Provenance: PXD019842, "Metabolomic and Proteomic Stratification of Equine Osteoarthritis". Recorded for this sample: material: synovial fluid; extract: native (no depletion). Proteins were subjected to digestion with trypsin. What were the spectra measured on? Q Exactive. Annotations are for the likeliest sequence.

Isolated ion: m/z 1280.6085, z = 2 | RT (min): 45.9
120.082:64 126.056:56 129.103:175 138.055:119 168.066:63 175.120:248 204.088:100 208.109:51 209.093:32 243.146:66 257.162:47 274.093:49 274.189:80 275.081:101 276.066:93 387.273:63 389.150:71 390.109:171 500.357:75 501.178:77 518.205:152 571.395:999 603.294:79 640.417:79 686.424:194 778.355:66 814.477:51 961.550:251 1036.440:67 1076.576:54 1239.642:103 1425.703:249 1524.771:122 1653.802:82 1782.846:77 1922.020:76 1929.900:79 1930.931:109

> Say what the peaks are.
* 571.395 = y5+
* 961.550 = y8+
* 1425.703 = y12+
* 175.120 = y1+
* 686.424 = y6+
* 390.109 = int(NC[+57.0215]D)
* 518.205 = b4+
* 1524.771 = y13+
* 1239.642 = y10+
* 275.081 = int(NC[+57.0215])
* 276.066 = int(C[+57.0215]D)
* 1653.802 = y14+
* 274.189 = y2+
* 1782.846 = y15+
* 501.178 = b4-NH3+
* 500.357 = y4+
* 389.150 = int(C[+57.0215]DL)
* 1036.440 = b8+
* 778.355 = b6+
* 243.146 = b2+
* 120.082 = imm F
* 387.273 = y3+
* 1076.576 = y9+
* 814.477 = y7+
* 257.162 = y2-NH3+

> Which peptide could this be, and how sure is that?
KNC[+57.0215]DLFEEVGEYDFQN[+0.9840]ALIVR (99%)

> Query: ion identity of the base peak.
At m/z 571.395: y5+, corresponding to the last 5 residues (ALIVR), charge 1+.

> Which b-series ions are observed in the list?
b2, b4, b6 and b8.

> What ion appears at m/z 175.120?
The signal at m/z 175.120 is annotated y1+: the last residue (R), charge 1+.

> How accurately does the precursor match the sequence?
The m/z should be 1280.6049 in theory, so the error is +2.8 ppm.